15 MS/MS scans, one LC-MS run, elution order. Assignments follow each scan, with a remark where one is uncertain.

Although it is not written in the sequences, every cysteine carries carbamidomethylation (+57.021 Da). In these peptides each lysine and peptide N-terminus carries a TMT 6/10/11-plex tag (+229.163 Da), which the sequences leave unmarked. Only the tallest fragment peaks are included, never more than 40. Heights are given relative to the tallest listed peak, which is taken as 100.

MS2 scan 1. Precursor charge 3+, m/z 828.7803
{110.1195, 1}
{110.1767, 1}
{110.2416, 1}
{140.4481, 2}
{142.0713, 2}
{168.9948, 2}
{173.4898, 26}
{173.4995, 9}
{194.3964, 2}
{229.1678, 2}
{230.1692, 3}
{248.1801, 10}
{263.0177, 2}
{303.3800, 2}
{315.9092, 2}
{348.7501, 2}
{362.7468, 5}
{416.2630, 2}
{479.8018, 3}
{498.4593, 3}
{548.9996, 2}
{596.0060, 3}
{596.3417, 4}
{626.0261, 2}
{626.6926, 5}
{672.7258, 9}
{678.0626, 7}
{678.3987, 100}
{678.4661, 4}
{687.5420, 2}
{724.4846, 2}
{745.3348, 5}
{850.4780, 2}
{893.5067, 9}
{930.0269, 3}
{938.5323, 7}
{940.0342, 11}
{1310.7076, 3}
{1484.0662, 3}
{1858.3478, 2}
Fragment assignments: -
Suggested sequence: no confident match

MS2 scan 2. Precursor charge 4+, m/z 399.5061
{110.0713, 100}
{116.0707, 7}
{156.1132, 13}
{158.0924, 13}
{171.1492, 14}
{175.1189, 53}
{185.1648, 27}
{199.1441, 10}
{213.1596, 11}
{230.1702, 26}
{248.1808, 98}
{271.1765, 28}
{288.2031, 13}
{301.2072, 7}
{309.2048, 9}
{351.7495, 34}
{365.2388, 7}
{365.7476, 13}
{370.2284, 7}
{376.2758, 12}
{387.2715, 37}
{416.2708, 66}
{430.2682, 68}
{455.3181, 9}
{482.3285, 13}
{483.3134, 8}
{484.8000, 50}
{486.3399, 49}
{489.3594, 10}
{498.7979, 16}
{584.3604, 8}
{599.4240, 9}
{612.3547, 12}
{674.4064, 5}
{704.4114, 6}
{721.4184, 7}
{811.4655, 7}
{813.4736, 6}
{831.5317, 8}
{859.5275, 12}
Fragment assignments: 110.0713 is imm H, 416.2708 is y4++, 175.1189 is y1, 484.8000 is y5++, 271.1765 is y2-NH3, 230.1702 is tag ion, 158.0924 is y1-NH3, 288.2031 is y2, 482.3285 is b2-NH3, 599.4240 is a3, 831.5317 is y4
Suggested sequence: LRQHWKLR (confidence 0.65)

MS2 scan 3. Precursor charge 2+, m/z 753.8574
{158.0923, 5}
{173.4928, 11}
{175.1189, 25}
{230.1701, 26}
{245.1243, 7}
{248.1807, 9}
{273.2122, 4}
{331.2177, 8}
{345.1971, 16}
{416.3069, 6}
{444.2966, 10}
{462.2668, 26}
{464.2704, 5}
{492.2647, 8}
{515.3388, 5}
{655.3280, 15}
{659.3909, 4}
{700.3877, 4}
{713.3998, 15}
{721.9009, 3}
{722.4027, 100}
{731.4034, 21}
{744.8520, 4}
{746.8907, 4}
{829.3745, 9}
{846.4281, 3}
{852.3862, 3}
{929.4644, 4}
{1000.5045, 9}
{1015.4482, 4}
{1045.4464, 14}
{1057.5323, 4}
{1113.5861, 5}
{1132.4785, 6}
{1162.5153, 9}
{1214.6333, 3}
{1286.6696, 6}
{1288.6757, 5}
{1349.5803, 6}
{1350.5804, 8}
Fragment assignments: 462.2668 is y4, 230.1701 is tag ion, 175.1189 is y1, 331.2177 is b1, 245.1243 is y2-NH3, 1132.4785 is b8, 158.0923 is y1-NH3, 744.8520 is p-H2O++
Suggested sequence: TTHNCDSSLSR (confidence 0.55)

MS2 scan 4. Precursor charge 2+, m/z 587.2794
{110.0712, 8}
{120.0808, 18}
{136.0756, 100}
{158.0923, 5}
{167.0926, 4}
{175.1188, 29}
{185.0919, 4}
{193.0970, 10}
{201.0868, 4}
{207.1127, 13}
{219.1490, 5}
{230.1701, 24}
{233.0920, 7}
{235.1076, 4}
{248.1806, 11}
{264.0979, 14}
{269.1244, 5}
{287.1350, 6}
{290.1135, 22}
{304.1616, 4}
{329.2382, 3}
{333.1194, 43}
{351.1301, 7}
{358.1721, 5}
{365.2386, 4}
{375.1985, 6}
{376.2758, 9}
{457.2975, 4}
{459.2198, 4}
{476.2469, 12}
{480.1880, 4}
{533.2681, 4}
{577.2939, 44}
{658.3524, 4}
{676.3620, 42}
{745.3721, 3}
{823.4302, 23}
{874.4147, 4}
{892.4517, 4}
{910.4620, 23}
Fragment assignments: -
Suggested sequence: no reliable match

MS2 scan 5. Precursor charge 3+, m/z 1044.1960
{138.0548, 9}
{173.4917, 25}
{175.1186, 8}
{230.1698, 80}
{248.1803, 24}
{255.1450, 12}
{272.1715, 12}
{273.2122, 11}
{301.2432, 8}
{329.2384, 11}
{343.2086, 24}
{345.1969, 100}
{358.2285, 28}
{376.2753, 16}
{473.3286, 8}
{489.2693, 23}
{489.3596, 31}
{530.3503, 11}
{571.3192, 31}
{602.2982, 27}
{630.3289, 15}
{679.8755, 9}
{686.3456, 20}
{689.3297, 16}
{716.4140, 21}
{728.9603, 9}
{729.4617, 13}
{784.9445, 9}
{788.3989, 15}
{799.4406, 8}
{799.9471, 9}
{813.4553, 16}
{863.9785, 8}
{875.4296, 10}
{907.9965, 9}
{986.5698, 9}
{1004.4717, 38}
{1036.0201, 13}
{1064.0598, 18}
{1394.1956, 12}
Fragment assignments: 230.1698 is tag ion, 571.3192 is y5, 343.2086 is y3, 686.3456 is y6, 1064.0598 is y18++, 813.4553 is y13++, 272.1715 is y2, 255.1450 is y2-NH3, 1394.1956 is b23++, 679.8755 is y10++, 784.9445 is y12++, 863.9785 is y14++, 175.1186 is y1
Suggested sequence: NAADSVSEPSESTGPITVKDDVEAPR selected as M+1 (confidence 0.90)
Theoretical neutral mass: 3128.5879 Da
Explained intensity: 33%

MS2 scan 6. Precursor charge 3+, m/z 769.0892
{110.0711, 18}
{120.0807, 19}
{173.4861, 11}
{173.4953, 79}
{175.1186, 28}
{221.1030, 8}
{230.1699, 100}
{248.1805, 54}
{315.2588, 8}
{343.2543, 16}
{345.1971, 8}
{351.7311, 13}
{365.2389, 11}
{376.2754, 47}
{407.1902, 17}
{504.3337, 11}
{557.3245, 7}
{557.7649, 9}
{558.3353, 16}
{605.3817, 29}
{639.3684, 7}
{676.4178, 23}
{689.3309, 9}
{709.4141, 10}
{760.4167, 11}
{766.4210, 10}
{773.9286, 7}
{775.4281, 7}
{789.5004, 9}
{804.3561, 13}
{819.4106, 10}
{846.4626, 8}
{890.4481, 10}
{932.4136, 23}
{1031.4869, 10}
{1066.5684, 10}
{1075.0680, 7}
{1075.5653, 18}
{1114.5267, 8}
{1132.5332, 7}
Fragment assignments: -
Suggested sequence: unassigned

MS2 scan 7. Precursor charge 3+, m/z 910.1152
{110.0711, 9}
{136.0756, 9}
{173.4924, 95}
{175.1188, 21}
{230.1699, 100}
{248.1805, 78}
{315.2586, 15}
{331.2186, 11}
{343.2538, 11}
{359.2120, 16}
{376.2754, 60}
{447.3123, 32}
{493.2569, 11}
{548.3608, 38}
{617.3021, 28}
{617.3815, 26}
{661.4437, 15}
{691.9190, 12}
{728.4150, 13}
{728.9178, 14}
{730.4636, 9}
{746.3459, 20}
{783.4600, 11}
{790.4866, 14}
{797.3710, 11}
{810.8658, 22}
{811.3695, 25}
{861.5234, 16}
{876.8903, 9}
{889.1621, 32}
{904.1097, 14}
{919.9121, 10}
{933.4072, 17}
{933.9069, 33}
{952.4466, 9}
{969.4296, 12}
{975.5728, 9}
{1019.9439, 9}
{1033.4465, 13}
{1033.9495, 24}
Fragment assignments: -
Suggested sequence: unknown
Several fragments fit a peptide of similar m/z: EMTERLEDEEEMNAELTAK, 3+, precursor 909.44. Ions: 376.2754 is y1, 447.3123 is y2, 548.3608 is y3, 661.4437 is y4, 790.4866 is y5, 861.5234 is y6, 975.5728 is y7

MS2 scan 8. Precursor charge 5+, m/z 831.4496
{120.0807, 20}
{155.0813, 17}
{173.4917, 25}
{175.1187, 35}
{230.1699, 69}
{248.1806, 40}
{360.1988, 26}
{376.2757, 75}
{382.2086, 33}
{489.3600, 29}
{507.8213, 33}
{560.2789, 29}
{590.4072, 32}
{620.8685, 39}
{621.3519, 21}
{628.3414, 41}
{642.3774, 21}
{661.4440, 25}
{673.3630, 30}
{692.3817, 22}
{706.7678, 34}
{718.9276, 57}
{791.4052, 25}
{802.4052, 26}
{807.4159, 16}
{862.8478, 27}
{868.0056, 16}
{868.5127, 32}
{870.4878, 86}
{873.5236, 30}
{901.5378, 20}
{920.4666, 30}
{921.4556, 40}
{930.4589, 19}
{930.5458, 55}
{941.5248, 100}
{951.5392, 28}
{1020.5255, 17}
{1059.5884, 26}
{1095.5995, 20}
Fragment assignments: -
Suggested sequence: no confident match
Several fragments fit a peptide of similar m/z: VQANLDAPGINLEGPDATIK, 3+, precursor 832.13. Ions: 376.2757 is y1, 489.3600 is y2, 590.4072 is y3, 642.3774 is b4, 661.4440 is y4, 870.4878 is b6, 873.5236 is y6, 930.5458 is y7, 941.5248 is b7, 1059.5884 is y8, 1095.5995 is b9

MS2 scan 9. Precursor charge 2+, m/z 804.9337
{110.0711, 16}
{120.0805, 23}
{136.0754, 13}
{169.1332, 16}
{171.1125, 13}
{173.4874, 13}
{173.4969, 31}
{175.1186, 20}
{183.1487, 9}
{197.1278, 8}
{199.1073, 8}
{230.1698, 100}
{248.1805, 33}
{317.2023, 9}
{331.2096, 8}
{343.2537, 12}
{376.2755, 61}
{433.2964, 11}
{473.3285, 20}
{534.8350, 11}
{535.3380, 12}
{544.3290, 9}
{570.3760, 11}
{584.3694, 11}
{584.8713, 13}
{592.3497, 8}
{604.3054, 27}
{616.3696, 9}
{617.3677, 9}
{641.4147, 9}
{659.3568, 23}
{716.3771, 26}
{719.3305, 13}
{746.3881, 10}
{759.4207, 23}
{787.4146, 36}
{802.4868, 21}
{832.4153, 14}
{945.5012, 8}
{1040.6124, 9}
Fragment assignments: -
Suggested sequence: no confident match

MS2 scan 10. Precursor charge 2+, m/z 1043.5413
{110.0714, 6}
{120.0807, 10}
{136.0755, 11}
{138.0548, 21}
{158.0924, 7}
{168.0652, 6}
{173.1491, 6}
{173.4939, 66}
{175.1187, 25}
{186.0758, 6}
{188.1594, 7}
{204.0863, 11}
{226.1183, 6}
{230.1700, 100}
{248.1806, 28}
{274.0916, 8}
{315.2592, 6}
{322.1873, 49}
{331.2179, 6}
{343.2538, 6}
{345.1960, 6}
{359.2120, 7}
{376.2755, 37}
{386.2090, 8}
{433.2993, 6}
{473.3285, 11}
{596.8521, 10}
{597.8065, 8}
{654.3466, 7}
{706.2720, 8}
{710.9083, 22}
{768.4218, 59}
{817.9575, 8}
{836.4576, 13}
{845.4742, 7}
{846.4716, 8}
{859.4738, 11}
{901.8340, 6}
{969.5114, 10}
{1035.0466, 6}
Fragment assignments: -
Suggested sequence: no confident match

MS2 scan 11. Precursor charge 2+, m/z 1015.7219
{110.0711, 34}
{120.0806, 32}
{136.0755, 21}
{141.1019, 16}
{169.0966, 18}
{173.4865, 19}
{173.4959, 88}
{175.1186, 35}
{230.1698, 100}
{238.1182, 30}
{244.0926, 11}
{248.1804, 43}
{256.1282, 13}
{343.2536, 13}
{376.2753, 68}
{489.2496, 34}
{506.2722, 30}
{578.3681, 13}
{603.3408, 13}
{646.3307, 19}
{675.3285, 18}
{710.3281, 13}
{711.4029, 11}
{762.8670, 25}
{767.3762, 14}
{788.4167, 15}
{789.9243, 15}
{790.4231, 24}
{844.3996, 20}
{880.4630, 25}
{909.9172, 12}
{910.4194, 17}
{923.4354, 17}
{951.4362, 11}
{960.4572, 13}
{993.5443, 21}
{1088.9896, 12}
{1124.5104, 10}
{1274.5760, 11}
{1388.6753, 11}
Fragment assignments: -
Suggested sequence: not identified

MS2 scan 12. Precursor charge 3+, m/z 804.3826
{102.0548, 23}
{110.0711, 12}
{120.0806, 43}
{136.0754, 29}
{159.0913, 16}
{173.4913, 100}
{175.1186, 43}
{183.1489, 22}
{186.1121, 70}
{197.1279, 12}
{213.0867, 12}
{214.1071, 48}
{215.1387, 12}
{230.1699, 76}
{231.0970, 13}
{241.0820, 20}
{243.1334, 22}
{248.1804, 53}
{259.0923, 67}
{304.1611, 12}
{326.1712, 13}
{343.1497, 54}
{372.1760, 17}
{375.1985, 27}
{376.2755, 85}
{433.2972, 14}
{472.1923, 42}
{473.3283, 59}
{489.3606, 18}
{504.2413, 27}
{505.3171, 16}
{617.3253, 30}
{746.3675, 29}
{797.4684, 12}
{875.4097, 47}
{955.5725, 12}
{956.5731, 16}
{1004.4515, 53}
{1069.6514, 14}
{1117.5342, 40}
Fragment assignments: -
Suggested sequence: none found

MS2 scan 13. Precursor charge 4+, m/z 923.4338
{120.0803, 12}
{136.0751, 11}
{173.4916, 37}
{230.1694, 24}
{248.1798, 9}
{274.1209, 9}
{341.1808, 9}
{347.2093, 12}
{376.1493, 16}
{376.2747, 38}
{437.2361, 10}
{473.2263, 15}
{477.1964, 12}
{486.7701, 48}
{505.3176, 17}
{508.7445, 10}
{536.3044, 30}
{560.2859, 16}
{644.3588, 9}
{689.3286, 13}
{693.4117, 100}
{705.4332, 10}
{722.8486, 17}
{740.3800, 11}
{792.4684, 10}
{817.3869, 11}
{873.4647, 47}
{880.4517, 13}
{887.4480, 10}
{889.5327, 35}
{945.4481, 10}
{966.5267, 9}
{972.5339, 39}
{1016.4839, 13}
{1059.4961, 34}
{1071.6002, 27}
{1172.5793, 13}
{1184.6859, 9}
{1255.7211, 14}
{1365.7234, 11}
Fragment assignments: -
Suggested sequence: no confident match

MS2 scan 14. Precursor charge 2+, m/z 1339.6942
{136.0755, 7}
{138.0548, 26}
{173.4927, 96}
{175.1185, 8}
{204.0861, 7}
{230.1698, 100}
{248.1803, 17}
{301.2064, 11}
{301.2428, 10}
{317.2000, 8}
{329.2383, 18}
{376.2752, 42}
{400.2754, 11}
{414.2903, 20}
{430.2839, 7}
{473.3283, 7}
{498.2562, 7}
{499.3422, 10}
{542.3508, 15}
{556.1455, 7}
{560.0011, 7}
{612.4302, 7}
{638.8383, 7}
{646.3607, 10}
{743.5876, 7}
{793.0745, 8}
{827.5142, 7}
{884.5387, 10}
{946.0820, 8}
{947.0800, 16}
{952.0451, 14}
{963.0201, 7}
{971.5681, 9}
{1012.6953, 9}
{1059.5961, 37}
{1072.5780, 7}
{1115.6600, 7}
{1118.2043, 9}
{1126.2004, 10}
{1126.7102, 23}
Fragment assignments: -
Suggested sequence: none found

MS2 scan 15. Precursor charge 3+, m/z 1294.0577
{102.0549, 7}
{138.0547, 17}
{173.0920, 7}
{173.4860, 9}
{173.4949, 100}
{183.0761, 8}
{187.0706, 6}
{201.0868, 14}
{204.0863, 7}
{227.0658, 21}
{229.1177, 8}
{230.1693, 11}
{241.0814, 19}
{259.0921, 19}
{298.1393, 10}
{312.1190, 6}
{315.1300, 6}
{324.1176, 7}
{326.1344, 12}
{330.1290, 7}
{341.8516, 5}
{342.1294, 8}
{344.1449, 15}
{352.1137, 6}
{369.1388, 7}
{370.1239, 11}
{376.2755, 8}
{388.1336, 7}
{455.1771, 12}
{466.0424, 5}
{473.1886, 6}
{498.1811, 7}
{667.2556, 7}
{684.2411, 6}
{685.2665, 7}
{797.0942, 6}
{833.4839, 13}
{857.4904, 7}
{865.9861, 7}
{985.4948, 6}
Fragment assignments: -
Suggested sequence: not identified

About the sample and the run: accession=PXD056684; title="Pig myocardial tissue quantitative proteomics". Sample: Sus scrofa domesticus. The protease here was trypsin. MS instrument: Orbitrap Fusion | fragmentation: HCD.